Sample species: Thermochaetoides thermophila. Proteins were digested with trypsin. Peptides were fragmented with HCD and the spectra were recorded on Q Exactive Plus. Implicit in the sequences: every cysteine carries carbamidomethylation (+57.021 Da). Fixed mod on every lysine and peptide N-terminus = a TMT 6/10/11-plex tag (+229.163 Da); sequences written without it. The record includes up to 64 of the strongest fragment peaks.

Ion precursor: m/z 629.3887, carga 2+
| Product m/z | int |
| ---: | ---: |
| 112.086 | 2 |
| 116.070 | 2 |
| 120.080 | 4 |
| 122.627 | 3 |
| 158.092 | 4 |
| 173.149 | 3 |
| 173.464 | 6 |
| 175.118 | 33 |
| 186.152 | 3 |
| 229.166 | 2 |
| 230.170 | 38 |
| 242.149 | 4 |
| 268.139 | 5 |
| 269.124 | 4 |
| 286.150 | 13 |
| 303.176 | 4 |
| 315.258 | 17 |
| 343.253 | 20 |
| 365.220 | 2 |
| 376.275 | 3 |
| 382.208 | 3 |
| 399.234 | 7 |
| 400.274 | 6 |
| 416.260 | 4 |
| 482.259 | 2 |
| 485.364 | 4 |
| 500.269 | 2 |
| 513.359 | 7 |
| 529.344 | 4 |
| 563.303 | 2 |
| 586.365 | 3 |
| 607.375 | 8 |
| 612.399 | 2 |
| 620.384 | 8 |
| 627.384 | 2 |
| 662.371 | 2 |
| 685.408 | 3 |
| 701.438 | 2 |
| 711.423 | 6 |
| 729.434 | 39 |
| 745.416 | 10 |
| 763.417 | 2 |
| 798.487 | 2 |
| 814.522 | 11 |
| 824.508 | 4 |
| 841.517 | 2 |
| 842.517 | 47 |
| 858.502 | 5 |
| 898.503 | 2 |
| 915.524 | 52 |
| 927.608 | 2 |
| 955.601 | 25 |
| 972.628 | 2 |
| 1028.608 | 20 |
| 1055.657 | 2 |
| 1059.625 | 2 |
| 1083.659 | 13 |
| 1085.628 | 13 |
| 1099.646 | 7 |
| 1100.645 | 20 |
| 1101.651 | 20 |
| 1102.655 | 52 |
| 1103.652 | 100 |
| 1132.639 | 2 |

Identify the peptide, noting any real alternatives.
  IGLDTIIQR | 99%

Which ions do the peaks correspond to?
y1 175.118, y2 303.176, y3 416.260, y4 529.344, y6 745.416, y7 858.502, y8 915.524, b1 343.253, b2 400.274, b3 513.359, b5 729.434, b6 842.517, b7 955.601, b8 1083.659, y1-NH3 158.092, y2-NH3 286.150, y3-NH3 399.234, y8-NH3 898.503, b5-H2O 711.423, b6-H2O 824.508, a1 315.258, a3 485.364, a5 701.438, a6 814.522, a7 927.608, a8 1055.657, prec-H2O(2+) 620.384, IQ internal 242.149, R-NH3 immonium 112.086, intact tag 230.170